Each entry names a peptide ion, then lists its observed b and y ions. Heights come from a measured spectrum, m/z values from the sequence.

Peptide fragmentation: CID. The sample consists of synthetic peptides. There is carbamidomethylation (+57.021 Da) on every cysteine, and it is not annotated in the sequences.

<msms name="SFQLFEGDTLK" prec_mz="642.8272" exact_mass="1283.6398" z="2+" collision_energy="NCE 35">
<MZ>235.11 260.20 361.24 363.17 405.21 476.25 525.78 533.29 599.31 623.32 662.34 752.36 809.38 922.49 924.41 1025.46 1050.55 1138.54</MZ>
<RelativeIntensity>9 2 7 25 3 41 39 43 20 22 49 19 100 60 7 3 26 5</RelativeIntensity>
<label>"b2" "y2" "y3" "b3" "y7^2" "b4" "y9^2" "y5" "y10^2" "b5" "y6" "b6" "b7" "y8" "b8" "b9" "y9" "b10"</label>
</msms>

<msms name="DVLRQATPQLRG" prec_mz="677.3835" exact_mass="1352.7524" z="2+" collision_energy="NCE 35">
<MZ>215.10 328.19 441.25 484.29 505.27 513.79 561.82 570.34 612.35 619.87 639.87 671.38 683.38 742.42 784.43 870.48 1009.54 1122.63 1139.66</MZ>
<RelativeIntensity>1 1 1 5 3 2 1 18 3 100 15 2 1 8 13 16 9 4 1</RelativeIntensity>
<label>"b2" "b3" "b8^2" "b4" "b9^2" "y9^2" "b10^2" "y5" "b5" "y11^2" "b11^2" "y6" "b6" "y7" "b7" "y8" "b9" "b10" "y10"</label>
</msms>

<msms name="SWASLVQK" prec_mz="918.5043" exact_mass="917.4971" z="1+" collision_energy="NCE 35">
<MZ>274.12 275.17 345.16 374.24 432.19 487.32 545.27 574.36 644.34 645.39 772.40 831.47</MZ>
<RelativeIntensity>6 17 19 68 11 35 59 79 71 100 40 10</RelativeIntensity>
<label>"b2" "y2" "b3" "y3" "b4" "y4" "b5" "y5" "b6" "y6" "b7" "y7"</label>
</msms>

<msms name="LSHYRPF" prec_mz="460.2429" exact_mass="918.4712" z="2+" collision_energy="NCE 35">
<MZ>201.12 263.14 338.18 360.18 377.70 403.70 419.24 501.25 582.30 657.35 719.36 806.39</MZ>
<RelativeIntensity>1 5 4 100 3 24 5 1 24 4 6 1</RelativeIntensity>
<label>"b2" "y2" "b3" "y5^2" "b6^2" "y6^2" "y3" "b4" "y4" "b5" "y5" "y6"</label>
</msms>

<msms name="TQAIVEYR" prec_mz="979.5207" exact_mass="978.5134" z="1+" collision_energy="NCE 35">
<MZ>301.15 338.18 414.23 467.22 513.30 566.29 642.35 679.38 750.41 805.41 878.47</MZ>
<RelativeIntensity>21 100 16 5 11 10 16 5 26 12 14</RelativeIntensity>
<label>"b3" "y2" "b4" "y3" "b5" "y4" "b6" "y5" "y6" "b7" "y7"</label>
</msms>

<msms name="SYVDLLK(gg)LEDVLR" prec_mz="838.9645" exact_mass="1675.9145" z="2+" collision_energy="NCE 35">
<MZ>251.10 288.20 350.17 372.72 387.27 465.20 467.26 493.79 502.30 550.33 578.28 606.87 631.34 645.83 664.38 691.37 695.37 713.92 744.43 795.45 933.50 986.56 1046.59 1099.65 1175.63 1212.73 1290.66 1327.76 1389.73 1426.83 1502.81</MZ>
<RelativeIntensity>5 10 4 1 19 9 4 1 52 9 19 8 60 8 30 24 5 31 100 11 30 96 26 46 20 15 13 16 11 3 16</RelativeIntensity>
<label>"b2" "y2" "b3" "y6^2" "y3" "b4" "b7^2" "y7^2" "y4" "y8^2" "b5" "y9^2" "y5" "b10^2" "y10^2" "b6" "b11^2" "y11^2" "y6" "y12^2" "b7" "y7" "b8" "y8" "b9" "y9" "b10" "y10" "b11" "y11" "b12"</label>
</msms>

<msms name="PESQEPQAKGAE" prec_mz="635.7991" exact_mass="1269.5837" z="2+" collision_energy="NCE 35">
<MZ>227.10 276.12 314.13 404.21 442.19 475.25 498.24 522.75 526.75 562.27 571.24 587.27 603.31 668.29 700.36 796.35 829.41 867.38 957.46 995.48 1044.50 1052.50 1123.54 1173.54</MZ>
<RelativeIntensity>11 2 8 16 10 13 2 2 10 19 51 6 7 2 100 11 13 18 4 14 42 2 4 4</RelativeIntensity>
<label>"b2" "y3" "b3" "y4" "b4" "y5" "b9^2" "y10^2" "b10^2" "b11^2" "b5" "y11^2" "y6" "b6" "y7" "b7" "y8" "b8" "y9" "b9" "y10" "b10" "b11" "y11"</label>
</msms>

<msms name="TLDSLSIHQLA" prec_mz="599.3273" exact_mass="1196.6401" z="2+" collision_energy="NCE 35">
<MZ>203.14 215.14 330.17 331.20 417.20 434.23 468.26 492.26 498.26 530.28 548.80 554.80 581.34 617.31 668.37 730.40 781.46 867.46 868.49 983.52 995.52</MZ>
<RelativeIntensity>2 10 9 2 4 1 22 2 20 10 1 100 21 4 40 4 10 5 13 41 13</RelativeIntensity>
<label>"y2" "b2" "b3" "y3" "b4" "b8^2" "y4" "y9^2" "b9^2" "b5" "y10^2" "b10^2" "y5" "b6" "y6" "b7" "y7" "b8" "y8" "y9" "b9"</label>
</msms>

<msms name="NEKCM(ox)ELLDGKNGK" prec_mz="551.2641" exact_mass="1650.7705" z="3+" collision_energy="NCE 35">
<MZ>186.60 204.13 244.09 252.15 309.66 318.18 340.13 366.21 372.19 404.65 422.75 446.27 461.19 487.27 503.29 517.74 532.22 560.79 575.25 618.32 640.80 679.25 704.85 731.40 753.34 769.37 808.30 844.49 921.38 973.53 1034.46</MZ>
<RelativeIntensity>5 4 4 29 22 9 2 30 9 3 58 4 12 12 44 12 31 9 6 84 100 3 25 78 21 9 5 6 5 7 2</RelativeIntensity>
<label>"b3^2" "y2" "b2" "y5^2" "y6^2" "y3" "b5^2" "y7^2" "b3" "b6^2" "y8^2" "y4" "b7^2" "y9^2" "y5" "b8^2" "b4" "y10^2" "b9^2" "y6" "y11^2" "b5" "y12^2" "y7" "b13^2" "y13^2" "b6" "y8" "b7" "y9" "b8"</label>
</msms>

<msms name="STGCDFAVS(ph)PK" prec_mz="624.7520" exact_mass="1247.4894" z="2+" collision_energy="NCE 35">
<MZ>189.09 244.17 364.67 406.14 411.16 502.20 510.23 521.17 530.71 581.27 668.23 728.34 739.27 838.34 843.36 1003.40 1005.34 1060.42</MZ>
<RelativeIntensity>4 6 3 6 51 4 10 9 100 28 4 12 1 19 16 3 2 27</RelativeIntensity>
<label>"b2" "y2" "y6^2" "b4" "y3" "y8^2" "y4" "b5" "y9^2" "y5" "b6" "y6" "b7" "b8" "y7" "y8" "b9" "y9"</label>
</msms>

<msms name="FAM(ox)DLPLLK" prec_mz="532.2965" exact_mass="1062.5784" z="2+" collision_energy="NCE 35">
<MZ>219.11 235.67 260.20 366.15 373.28 423.24 458.76 470.33 481.18 583.42 594.26 691.31 698.44 804.40 845.48 916.52 917.48</MZ>
<RelativeIntensity>22 1 7 16 4 80 43 74 19 23 26 3 83 7 100 14 23</RelativeIntensity>
<label>"b2" "y4^2" "y2" "b3" "y3" "y7^2" "y8^2" "y4" "b4" "y5" "b5" "b6" "y6" "b7" "y7" "y8" "b8"</label>
</msms>

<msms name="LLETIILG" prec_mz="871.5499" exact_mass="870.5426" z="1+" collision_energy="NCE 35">
<MZ>356.22 415.29 457.27 516.34 570.35 645.38 683.43 758.47 796.52</MZ>
<RelativeIntensity>2 3 5 2 29 2 80 3 100</RelativeIntensity>
<label>"b3" "y4" "b4" "y5" "b5" "y6" "b6" "y7" "b7"</label>
</msms>

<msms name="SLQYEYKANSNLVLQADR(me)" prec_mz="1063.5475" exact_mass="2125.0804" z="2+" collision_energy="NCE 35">
<MZ>304.16 329.18 492.25 503.26 592.78 616.34 621.29 649.80 671.88 715.41 753.41 784.35 817.93 828.49 899.46 912.45 942.54 963.49 983.48 1020.03 1029.57 1097.53 1143.61 1184.56 1214.65 1298.60 1342.74 1411.69 1505.81 1510.75 1623.84 1634.85 1751.90 1797.91 1822.93 1937.96</MZ>
<RelativeIntensity>1 2 5 9 3 20 7 1 7 13 9 10 2 10 19 3 9 7 21 3 26 10 47 2 100 3 43 3 28 8 4 12 6 4 1 13</RelativeIntensity>
<label>"y2" "b3" "b4" "y4" "b10^2" "y5" "b5" "b11^2" "y12^2" "y6" "y13^2" "b6" "y14^2" "y7" "y15^2" "b7" "y8" "y16^2" "b8" "y17^2" "y9" "b9" "y10" "b10" "y11" "b11" "y12" "b12" "y13" "b13" "b14" "y14" "b15" "y15" "b16" "b17"</label>
</msms>